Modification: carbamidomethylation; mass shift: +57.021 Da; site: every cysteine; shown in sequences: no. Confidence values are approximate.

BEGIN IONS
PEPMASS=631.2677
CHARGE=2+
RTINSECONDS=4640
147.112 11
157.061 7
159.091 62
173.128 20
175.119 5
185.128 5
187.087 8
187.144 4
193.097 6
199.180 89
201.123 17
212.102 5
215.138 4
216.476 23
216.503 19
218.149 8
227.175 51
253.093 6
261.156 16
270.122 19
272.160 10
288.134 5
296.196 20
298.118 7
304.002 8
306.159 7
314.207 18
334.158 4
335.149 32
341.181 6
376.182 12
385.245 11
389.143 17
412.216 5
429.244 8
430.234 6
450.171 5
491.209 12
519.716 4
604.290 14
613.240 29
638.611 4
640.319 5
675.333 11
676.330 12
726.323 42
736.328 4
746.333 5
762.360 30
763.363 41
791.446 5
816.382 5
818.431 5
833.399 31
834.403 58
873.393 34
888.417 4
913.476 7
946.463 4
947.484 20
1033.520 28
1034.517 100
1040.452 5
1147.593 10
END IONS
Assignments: 175.119 y1 +R; 335.149 y2 +C; 450.171 y3 +D; 613.240 y4 +Y; 726.323 y5 +L; 873.393 y6 +F; 389.143 b3 +SDW; 298.118 y4-H2O++; 159.091 immonium W
Putative IDs: {"SDWFLYDCR": "99%"}
Modifications: only the fixed ones
Monoisotopic mass: 1260.5234 Da
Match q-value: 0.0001
Source protein: Transmembrane protein 221 (TMEM221, E1BBA7)
Taxon: Bos taurus
Stretches of unproven order: S1-W3
Further peaks fit a co-eluting peptide: LLSLASALDDNK, charge 2, m/z 630.35; its peaks: 147.112 y1; 227.175 b2; 261.156 y2; 314.207 b3; 376.182 y3; 491.209 y4; 604.290 y5; 675.333 y6; 762.360 y7; 833.399 y8; 1033.520 y10

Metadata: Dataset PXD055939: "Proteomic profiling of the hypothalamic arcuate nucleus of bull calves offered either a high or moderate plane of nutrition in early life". The biological source of the sample is Bos taurus. Sample details: material: hypothalamic arcuate nucleus. Digestion enzyme: trypsin. The fragmentation method was HCD, and the measurements were made on Q Exactive HF.